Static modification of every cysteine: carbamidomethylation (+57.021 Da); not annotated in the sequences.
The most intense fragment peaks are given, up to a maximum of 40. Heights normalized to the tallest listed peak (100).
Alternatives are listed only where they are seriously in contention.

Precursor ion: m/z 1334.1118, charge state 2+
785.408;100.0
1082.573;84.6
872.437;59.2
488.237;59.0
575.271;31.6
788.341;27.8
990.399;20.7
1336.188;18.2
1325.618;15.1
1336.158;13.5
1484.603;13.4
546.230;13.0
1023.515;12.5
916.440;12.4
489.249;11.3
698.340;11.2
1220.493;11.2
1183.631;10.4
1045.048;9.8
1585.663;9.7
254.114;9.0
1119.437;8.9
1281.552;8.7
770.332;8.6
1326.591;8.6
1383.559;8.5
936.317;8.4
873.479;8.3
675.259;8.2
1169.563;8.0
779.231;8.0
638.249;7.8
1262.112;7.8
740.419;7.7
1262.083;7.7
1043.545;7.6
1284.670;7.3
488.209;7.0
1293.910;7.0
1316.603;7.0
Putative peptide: IDTTDNQSDETYTTPISPLSPEDK
Confidence in the match: near certain, 99%
PTMs: none | Calculated monoisotopic mass: 2666.2083 Da | Intensity explained: 68% | Bond coverage: 11 of 23 | Source protein: Translation initiation factor eIF-4E (B2ZF70) | Observed mass: 2666.209 Da | Order not fixed by the main ion series: I1-Q7, S8-D9, P15-I16, P18-L19, P21-K24
Fragment ions: [(488.237, "y4"), (575.271, "y5"), (770.332, "b7-H2O"), (785.408, "y7"), (788.341, "b7"), (872.437, "y8"), (990.399, "b9"), (1082.573, "y10"), (1119.437, "b10"), (1183.631, "y11"), (1220.493, "b11"), (1284.670, "y12"), (1325.618, "precursor-NH3 2+"), (1383.559, "b12"), (1484.603, "b13"), (1585.663, "b14")]

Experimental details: Species of origin: Adineta vaga. Conditions of this sample: material: whole animal soluble protein extract. Enzyme: trypsin. These spectra were measured on timsTOF Pro.